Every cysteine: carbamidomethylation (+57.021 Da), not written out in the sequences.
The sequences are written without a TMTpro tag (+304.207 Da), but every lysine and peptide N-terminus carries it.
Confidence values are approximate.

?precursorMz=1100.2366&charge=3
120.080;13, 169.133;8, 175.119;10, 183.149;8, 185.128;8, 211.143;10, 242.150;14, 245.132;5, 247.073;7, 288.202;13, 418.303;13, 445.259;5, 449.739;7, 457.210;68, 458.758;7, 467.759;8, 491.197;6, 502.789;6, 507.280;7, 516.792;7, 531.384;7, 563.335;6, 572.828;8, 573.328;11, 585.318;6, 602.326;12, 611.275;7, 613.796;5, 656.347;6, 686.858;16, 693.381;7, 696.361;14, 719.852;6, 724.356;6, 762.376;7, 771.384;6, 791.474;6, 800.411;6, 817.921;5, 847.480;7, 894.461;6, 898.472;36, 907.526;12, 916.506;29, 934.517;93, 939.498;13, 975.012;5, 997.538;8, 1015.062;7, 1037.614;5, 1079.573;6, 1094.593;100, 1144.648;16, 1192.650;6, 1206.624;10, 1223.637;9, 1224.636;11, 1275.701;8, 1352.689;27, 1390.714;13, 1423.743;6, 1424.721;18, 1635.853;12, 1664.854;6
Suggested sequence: LLGSDGSPLMDMLQLAEEPVPQAGQELR (firm, 99%)
Formula: C136[13C]7H237N35[15N]2O47S2
Calculated mass: 3297.6910 Da
Precursor error: -0.9 ppm
Intensity explained: 69%
Bond coverage: 17 of 27
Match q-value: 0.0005
Taxon: Homo sapiens
Measured neutral mass: 3297.688 Da
Order taken from the database: G3-G6, P8-L9, M12-L13, Q14-L15, P21-A23, G24-E26
Identified fragments:
* 175.119 = y1
* 288.202 = y2
* 602.326 = y5
* 898.472 = y8
* 449.739 = y8 2+
* 997.538 = y9
* 1094.593 = y10
* 1223.637 = y11
* 1352.689 = y12
* 1423.743 = y13
* 1664.854 = y15
* 418.303 = b1
* 531.384 = b2
* 847.480 = b6
* 934.517 = b7
* 1144.648 = b9
* 1275.701 = b10
* 1390.714 = b11
* 656.347 = y6-NH3
* 1206.624 = y11-NH3
* 916.506 = b7-H2O
* 183.149 = internal-PL-CO
* 185.128 = internal-LA
* 211.143 = internal-PL
* 242.150 = internal-LQ
* 245.132 = internal-LM
* 247.073 = internal-MD
* 457.210 = internal-PLMD
* 491.197 = internal-LMDM
* 611.275 = internal-PQAGQE
* 1224.636 = y11 13C

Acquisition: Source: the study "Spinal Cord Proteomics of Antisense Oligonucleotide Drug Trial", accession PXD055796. This one is from Homo sapiens. Sample conditions: run type: fraction series; material: spinal cord tissue; extract: high-pH reversed-phase peptide fraction; fraction: 87. Cleavage enzyme: trypsin. Spectra were acquired by HCD fragmentation; the instrument was Orbitrap Astral.